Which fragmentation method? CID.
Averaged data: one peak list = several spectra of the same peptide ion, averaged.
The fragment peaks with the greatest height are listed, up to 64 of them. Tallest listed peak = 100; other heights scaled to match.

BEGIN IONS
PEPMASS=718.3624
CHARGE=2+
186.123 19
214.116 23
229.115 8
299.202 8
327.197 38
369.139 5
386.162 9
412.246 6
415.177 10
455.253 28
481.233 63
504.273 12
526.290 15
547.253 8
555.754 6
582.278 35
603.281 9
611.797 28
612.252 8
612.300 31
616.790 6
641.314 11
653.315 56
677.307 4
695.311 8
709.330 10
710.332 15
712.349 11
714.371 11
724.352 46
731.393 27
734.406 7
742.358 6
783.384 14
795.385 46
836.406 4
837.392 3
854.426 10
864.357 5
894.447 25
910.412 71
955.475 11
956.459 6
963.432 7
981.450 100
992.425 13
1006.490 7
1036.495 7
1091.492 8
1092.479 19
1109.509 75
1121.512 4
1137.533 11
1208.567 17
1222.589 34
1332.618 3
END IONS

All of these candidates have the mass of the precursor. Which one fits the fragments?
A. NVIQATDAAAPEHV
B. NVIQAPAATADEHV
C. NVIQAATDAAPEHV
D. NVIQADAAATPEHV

NVIQADAAATPEHV (D).

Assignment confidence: 99%
Peaks accounted for:
a2	186.123
b2	214.116
a3	299.202
b3	327.197
int QADA	386.162
int VIQA	412.246
b4	455.253
y4	481.233
b5	526.290
y5	582.278
y12-NH3²⁺	603.281
y12²⁺	611.797
y12²⁺ iso1	612.300
b6	641.314
y6	653.315
b7	712.349
y7	724.352
b8	783.384
y8	795.385
b9-H2O	836.406
b9-NH3	837.392
b9	854.426
y9	910.412
b10	955.475
y10-H2O	963.432
y10	981.450
y11-H2O	1091.492
y11-NH3	1092.479
y11	1109.509
y12	1222.589